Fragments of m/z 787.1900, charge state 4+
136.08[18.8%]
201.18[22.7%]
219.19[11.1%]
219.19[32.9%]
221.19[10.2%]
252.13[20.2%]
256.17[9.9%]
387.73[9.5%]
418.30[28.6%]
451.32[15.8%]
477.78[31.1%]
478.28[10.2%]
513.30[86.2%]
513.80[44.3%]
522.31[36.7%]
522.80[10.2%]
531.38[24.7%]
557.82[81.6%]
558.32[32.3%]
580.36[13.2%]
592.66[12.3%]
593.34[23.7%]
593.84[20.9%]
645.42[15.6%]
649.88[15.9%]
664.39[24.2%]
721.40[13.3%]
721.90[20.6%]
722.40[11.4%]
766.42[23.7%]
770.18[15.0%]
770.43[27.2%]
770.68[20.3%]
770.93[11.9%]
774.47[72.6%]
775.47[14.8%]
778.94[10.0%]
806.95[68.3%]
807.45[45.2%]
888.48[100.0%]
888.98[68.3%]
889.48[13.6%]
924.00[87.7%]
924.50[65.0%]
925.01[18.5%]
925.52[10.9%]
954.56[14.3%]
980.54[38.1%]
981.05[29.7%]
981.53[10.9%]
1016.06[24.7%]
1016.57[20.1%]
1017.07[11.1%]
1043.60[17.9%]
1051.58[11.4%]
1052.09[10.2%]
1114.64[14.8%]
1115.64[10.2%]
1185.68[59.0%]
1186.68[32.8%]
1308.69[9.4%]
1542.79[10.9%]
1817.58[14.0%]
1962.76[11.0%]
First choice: [+304.2054]-K[+304.2054]K[+304.2054]SANK[+304.2054]SAAAT[+79.9663]PTDDSGTV
Posterior probability: 0.45
Could also be: [+304.2054]-K[+304.2054]K[+304.2054]SANK[+304.2054]SAAATPT[+79.9663]DDSGTV (confidence 0.20); [+304.2054]-K[+304.2054]K[+304.2054]SANK[+304.2054]SAAATPTDDS[+79.9663]GTV (confidence 0.20)
These differ only in where the modification sits.
Neutral mass: 3144.731 Da
Peak labels, taking the likeliest candidate: y2+ 219.19, y5+ 478.28, y6+ 593.34, y10+ 1043.60, y11+ 1114.64, y12+ 1185.68, b4++ 664.39, b5++ 721.90, b9++ 1052.09, y2-H2O+ 201.18, y11-H3PO4+ or b8++ 1016.57, y11+ isotope 1115.64, y12+ isotope 1186.68

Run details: This one is from Phaeodactylum tricornutum. The sample: material: cells; fraction: fraction 1. Measured on LTQ Orbitrap Velos. The fragment scans are low resolution (about ±0.5 m/z).